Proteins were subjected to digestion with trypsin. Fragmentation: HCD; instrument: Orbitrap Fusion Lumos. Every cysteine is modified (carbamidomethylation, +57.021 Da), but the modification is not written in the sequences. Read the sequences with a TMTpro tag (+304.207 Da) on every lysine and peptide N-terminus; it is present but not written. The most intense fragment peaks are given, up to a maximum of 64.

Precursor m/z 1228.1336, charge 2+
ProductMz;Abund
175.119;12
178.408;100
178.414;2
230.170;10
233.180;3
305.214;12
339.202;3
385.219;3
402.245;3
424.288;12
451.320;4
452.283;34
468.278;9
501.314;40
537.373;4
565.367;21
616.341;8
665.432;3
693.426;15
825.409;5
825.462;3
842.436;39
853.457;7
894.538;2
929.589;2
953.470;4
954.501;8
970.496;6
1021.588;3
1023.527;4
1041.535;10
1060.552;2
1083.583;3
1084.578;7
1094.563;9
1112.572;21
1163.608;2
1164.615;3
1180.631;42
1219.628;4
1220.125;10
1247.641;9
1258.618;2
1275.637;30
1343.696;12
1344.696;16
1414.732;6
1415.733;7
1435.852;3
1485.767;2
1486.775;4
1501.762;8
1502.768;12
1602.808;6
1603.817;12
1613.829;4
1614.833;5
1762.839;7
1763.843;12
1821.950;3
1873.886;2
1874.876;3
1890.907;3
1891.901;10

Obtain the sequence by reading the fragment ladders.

Precursor neutral mass is 2454.253 Da (m/z 1228.1336, charge state 2+).

For the y series, read from the C-terminus and start from water plus a proton (19.018):
y1 175.119: +156.101 = R
y3 402.245: +227.126 = tentatively A + R, or L/I + N, or Q + V, order unknown
y4 501.314: +99.069 = V
y5 616.341: +115.027 = D
y7 842.436: +226.095 = tentatively E + P, order unknown
y8 970.496: +128.060 = Q
y9 1083.583: +113.087 = L/I
y10 1180.631: +97.048 = P
y11 1343.696: +163.065 = Y
y12 1414.732: +71.036 = A
y13 1501.762: +87.030 = S
y14 1602.808: +101.046 = T
y15 1762.839: +160.031 = C(+57.02)
y16 1890.907: +128.068 = Q
Gap from the last y ion to MH+: 564.35 = tentatively F + L/I, after taking off the terminal +304.21, order unknown

b series from the N-terminal end, starting value H+ (1.007):
b1 452.283: +451.276 = F with the terminal +304.21
b2 565.367: +113.084 = L/I
b3 693.426: +128.059 = Q
b4 853.457: +160.031 = C(+57.02)
b5 954.501: +101.044 = T
b6 1041.535: +87.034 = S
b7 1112.572: +71.037 = A
b8 1275.637: +163.065 = Y
b10 1485.767: +210.130 = tentatively L/I + P, order unknown
b11 1613.829: +128.062 = Q

Sequence with mass gaps: FLQCTSAYPLQ[226.095 Da]DV[227.126 Da]R. I and L are not distinguished.

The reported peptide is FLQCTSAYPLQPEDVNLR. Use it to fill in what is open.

226.095 = PE (calculated 226.095)
227.126 = NL (calculated 227.127)
Its calculated mass is 2454.254 Da, and the precursor gives 2454.253.

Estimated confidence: 99%
Peak annotations:
ion	m/z
y1 +R	175.119
y3 +NL	402.245
y4 +V	501.314
y5 +D	616.341
y7 +PE	842.436
y8 +Q	970.496
y9 +L	1083.583
y10 +P	1180.631
y11 +Y	1343.696
y12 +A	1414.732
y13 +S	1501.762
y14 +T	1602.808
y15 +C	1762.839
y16 +Q	1890.907
b1 +F	452.283
b2 +L	565.367
b3 +Q	693.426
b4 +C	853.457
b5 +T	954.501
b6 +S	1041.535
b7 +A	1112.572
b8 +Y	1275.637
b10 +PL	1485.767
b11 +Q	1613.829
y3-NH3	385.219
y7-NH3	825.409
y8-NH3	953.470
y10-NH3	1163.608
y16-NH3	1873.886
b6-H2O	1023.527
b7-H2O	1094.563
b8-NH3	1258.618
a1	424.288
a2	537.373
a3	665.432
a4	825.462
a7	1084.578
a8	1247.641
parent-NH3++	1219.628
internal PLQ	339.202
tag ion	305.214
parent-NH3++ isotope	1220.125
y11 isotope	1344.696
y12 isotope	1415.733
y13 isotope	1502.768
b11 isotope	1614.833
y15 isotope	1763.843
y16-NH3 isotope	1874.876